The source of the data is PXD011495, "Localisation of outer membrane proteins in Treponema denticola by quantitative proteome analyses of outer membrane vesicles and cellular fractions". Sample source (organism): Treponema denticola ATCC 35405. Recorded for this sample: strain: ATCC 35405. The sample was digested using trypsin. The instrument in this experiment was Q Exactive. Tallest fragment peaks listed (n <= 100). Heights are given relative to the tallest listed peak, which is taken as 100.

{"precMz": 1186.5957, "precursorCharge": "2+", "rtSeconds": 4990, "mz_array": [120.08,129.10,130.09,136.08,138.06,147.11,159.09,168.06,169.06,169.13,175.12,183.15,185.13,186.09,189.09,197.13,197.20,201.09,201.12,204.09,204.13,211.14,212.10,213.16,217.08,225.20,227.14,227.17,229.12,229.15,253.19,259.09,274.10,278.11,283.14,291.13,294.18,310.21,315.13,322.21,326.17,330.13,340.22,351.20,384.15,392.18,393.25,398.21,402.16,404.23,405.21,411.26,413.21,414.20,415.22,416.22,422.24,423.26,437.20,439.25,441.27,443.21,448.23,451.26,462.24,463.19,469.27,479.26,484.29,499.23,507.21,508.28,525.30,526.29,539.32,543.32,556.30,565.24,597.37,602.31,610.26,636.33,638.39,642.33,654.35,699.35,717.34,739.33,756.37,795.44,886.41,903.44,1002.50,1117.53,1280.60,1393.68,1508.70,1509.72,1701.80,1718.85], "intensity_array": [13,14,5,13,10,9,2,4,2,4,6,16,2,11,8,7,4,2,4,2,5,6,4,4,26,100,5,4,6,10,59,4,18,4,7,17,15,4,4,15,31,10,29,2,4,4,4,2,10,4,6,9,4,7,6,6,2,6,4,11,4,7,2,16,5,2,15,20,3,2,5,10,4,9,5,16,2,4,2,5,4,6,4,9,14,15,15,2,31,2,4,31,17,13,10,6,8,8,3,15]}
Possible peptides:
1) (+26.02)-LLSEGQPIDLYDVFGGYGQFK (85%)
2) anything else (15%)
Modified residues: an acetaldehyde adduct on the N-terminus
Mass error: +1.4 ppm
Share of listed intensity explained: 74%
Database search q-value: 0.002
Stretches of unproven order: L1-L2, P7-I8
Peak identities: y1 +K (147.11); y2 +F (294.18); y3 +Q (422.24); y4 +G (479.26); y5 +Y (642.33); y6 +G (699.35); y7 +G (756.37); y8 +F (903.44); y9 +V (1002.50); y10 +D (1117.53); y11 +Y (1280.60); y12 +L (1393.68); y13 +D (1508.70); y15 +PI (1718.85); b2 +(+26.02)-LL (253.19); b3 +S (340.22); b4 +E (469.27); b5 +G (526.29); b6 +Q (654.35); y1-H2O (129.10); y1-NH3 (130.09); y3-H2O (404.23); y3-NH3 (405.21); y4-NH3 (462.24); y8-NH3 (886.41); b3-H2O (322.21); b4-H2O (451.26); b5-H2O (508.28); b6-H2O (636.33); a2 (225.20); a4 (441.27); internal-PI-CO (183.15); internal-GQ (186.09); internal-SE-CO (189.09); internal-LS (201.12); internal-PI (211.14); internal-SE (217.08); internal-ID (229.12); internal-SEG (274.10); internal-GGY (278.11); internal-EGQ (315.13); internal-PID (326.17); internal-DLY (392.18); internal-SEGQ (402.16); internal-PIDL (439.25); internal-DLYD (507.21); internal-PIDLYD (717.34); imm. F (120.08); imm. Y (136.08)